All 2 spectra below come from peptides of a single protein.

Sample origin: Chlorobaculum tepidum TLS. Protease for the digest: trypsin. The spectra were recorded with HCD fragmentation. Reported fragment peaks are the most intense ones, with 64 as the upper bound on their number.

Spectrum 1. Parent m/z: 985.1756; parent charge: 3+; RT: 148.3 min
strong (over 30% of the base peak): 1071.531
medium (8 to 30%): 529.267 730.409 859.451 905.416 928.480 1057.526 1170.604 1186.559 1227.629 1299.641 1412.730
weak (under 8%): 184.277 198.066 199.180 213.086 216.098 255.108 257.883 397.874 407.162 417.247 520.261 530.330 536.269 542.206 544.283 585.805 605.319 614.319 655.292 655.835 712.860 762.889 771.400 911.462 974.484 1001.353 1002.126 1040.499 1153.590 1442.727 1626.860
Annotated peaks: y3 (417.247), y4 (530.330), y6 (730.409), y7 (859.451), y8 (974.484), y9 (1071.531), y9 2+ (536.269), y10 (1186.559), y11 (1299.641), y12 (1412.730), b2 (216.098), b5 (544.283), b9 (928.480), b10 (1057.526), b10 2+ (529.267), b11 (1170.604), b11 2+ (585.805), b12 (1227.629), b12 2+ (614.319), b14 (1442.727), b15 2+ (771.400), b9-NH3 (911.462), b10-NH3 (1040.499), b10-H2O 2+ (520.261), b11-NH3 (1153.590), b12-H2O 2+ (605.319), b13-H2O 2+ (655.835), b14-H2O 2+ (712.860), b15-NH3 2+ (762.889), DP internal (213.086), PDEAE internal (542.206), PDEAEI internal (655.292)
Proposed peptide: QSTARPSTVELGTNVLIDPDEAEILER
ID confidence: 0.99

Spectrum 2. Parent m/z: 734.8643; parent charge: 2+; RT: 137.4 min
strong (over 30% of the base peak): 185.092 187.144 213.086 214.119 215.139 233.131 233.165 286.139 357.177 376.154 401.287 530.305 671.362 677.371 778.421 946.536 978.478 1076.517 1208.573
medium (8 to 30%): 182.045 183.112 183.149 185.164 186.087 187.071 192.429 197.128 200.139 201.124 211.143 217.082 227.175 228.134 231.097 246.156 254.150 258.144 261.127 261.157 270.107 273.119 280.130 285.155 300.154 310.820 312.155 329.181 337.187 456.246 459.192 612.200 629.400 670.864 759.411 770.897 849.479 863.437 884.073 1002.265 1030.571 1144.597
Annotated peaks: y3 (401.287), y5 (629.400), y7 (849.479), y8 (946.536), b2 (261.127), b3 (376.154), y10-CH4SO (1144.597), b2-CH4SO (197.128), b3-CH4SO (312.155), b4-CH4SO (459.192), a2 (233.131)
Proposed peptide: M(ox)IDM(ox)PGYIDLLR
ID confidence: 0.99

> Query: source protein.
UDP-N-acetylglucosamine 2-epimerase, putative (CT2095, Q8KAR1).

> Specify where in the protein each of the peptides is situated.
MIDMPGYIDLLR (252-263), QSTARPSTVELGTNVLIDPDEAEILER (294-320).

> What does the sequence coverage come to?
Coverage by residue: 39 of 355 (11%).